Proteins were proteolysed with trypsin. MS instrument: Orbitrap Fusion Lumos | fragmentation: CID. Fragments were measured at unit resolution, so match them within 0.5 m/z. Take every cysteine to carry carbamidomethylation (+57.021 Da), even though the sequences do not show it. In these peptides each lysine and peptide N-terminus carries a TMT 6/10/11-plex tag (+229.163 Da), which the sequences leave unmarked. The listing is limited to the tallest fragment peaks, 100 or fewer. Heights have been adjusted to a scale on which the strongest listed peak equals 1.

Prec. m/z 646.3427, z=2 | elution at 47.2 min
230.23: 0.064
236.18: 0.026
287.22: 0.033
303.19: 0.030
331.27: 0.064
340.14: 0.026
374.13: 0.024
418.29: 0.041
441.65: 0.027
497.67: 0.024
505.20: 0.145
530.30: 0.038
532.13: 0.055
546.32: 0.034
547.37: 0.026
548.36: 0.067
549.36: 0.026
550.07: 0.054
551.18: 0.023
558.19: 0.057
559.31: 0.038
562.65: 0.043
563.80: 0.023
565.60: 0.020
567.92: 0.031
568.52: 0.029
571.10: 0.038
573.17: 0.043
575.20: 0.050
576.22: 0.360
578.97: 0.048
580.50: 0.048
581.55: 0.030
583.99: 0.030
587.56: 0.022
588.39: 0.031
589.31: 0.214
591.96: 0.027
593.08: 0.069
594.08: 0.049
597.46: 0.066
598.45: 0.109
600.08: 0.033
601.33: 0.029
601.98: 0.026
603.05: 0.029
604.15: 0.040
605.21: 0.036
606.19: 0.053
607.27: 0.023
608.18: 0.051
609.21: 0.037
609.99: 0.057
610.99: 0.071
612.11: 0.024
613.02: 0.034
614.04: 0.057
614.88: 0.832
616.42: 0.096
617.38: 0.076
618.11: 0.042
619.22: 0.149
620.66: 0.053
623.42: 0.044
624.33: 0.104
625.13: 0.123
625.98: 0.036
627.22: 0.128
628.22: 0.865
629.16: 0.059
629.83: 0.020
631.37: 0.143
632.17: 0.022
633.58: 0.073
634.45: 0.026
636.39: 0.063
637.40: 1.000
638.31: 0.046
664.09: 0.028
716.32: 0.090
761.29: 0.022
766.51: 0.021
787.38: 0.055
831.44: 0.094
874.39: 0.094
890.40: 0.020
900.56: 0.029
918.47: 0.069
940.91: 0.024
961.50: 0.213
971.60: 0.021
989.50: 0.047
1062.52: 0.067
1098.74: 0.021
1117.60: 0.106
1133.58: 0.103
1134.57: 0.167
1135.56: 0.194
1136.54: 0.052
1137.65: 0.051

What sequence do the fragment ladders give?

In neutral form, the 2+ precursor at m/z 646.3427 has a mass of 1290.671 Da.

Take water plus a proton (19.018) as the start and read the y series from the C-terminus:
y 374.13: +355.11 = an open gap
y 716.32: +342.19 = possibly R + W (order not shown)
y 787.38: +71.06 = A
y 874.39: +87.01 = S
y 961.50: +87.11 = S
The last y ion falls 330.18 short of MH+, which corresponds to T with the terminal +229.16

Series: b; read from: N-terminus; start: a proton (1.007):
b1 331.27: +330.26 = T with the terminal +229.16
b2 418.29: +87.02 = S
b3 505.20: +86.91 = S
b4 576.22: +71.02 = A
b 831.44: +255.22 = possibly R + V (order not shown)
b 918.47: +87.03 = S
b 989.50: +71.03 = A
b 1117.60: +128.10 = Q
The last b ion falls 156.07 short of MH+ minus water, which corresponds to R

Combined: TSSA{255.22}SAQR. These steps give only the mass of each gap.

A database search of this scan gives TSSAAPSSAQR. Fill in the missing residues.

- APS: calculated 255.122, observed 255.22
The peptide's calculated mass is 1290.673 Da.

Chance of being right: 99%
Identified fragments:
331.27: b1
374.13: y3
418.29: b2
505.20: b3
530.30: y5-H2O
558.19: b4-H2O
576.22: b4
627.22: y6-H2O
628.22: y6-NH3
629.16: y6-NH3+i
637.40: precursor-H2O²⁺
716.32: y7
787.38: y8
831.44: b7
874.39: y9
918.47: b8
961.50: y10
989.50: b9
1117.60: b10